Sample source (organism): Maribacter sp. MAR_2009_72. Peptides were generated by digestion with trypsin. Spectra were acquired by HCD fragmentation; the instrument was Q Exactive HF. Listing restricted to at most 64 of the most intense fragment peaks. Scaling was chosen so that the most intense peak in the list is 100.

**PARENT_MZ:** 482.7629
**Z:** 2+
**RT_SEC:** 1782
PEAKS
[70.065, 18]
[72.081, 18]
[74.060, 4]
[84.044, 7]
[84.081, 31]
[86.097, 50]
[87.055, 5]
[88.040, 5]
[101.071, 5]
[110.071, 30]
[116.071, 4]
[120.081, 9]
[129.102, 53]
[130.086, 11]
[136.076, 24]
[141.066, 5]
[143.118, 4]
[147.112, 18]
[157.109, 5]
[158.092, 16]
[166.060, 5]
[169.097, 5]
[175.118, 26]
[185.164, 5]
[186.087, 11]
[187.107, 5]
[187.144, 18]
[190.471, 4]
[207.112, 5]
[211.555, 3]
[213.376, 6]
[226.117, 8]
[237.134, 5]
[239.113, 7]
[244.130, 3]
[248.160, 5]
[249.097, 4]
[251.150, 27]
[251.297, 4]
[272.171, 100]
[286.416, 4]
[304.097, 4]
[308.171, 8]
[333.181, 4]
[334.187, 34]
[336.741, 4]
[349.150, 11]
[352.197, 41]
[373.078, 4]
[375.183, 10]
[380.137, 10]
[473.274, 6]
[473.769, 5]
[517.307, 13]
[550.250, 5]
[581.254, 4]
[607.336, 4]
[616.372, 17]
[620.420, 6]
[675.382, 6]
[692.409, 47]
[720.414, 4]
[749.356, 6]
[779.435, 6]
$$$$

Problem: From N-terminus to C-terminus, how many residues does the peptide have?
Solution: Residues: 8.

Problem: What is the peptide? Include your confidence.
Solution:
1) NAYVTIQR	95%

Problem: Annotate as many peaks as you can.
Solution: imm(L/I) 86.097; y1 175.118; imm(Y) 136.076; imm(V) 72.081; y5 616.372; a2 158.092; y4 517.307; b2 186.087; b3 349.150; imm(Q-NH3) 84.044; y6 779.435; y1-H2O 157.109; a1 87.055; imm(Q) 101.071; imm(T) 74.060

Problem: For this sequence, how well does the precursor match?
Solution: -2.6 ppm, based on a calculated m/z of 482.7642.

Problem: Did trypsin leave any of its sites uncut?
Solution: Missed sites: 0.